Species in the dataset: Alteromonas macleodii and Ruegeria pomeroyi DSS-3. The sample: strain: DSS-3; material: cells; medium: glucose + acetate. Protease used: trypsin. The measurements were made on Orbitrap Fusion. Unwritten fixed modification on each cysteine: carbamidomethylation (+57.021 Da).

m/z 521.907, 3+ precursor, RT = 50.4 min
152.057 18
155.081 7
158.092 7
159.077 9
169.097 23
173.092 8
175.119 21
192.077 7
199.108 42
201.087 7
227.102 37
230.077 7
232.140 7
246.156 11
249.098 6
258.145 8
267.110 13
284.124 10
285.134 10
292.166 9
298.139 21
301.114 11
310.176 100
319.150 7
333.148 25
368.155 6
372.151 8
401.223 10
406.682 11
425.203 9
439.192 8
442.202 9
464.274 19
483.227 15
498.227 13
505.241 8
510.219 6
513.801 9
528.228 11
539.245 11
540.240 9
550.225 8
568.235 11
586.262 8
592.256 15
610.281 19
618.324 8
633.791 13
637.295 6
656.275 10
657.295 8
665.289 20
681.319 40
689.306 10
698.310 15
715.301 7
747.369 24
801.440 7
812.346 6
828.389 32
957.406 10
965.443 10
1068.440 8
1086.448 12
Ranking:
1. APEATEHFAANDYK (99%)
PTMs: none; Formula: C69H98N18O24; Theoretical neutral mass: 1562.7001 Da; Protein: Hydrolase, alpha/beta fold family (SPO1258, Q5LU02); Position in protein: 153-166; Taxon: Ruegeria pomeroyi; Residues whose order the peaks leave open: A4-E6, Y13-K14
Fragment ions: {"169.097": "b2", "292.166": "y2-H2O", "298.139": "b3", "301.114": "internal AND", "310.176": "y2", "368.155": "internal TEH", "372.151": "internal AAND", "425.203": "y3", "439.192": "internal ATEH", "442.202": "b8 2+", "483.227": "y8 2+", "498.227": "y13 3+", "528.228": "internal PEATE", "539.245": "y4", "610.281": "y5", "633.791": "y11 2+", "665.289": "internal PEATEH", "681.319": "y6", "689.306": "y12-H2O 2+", "698.310": "y12 2+", "828.389": "y7", "965.443": "y8"}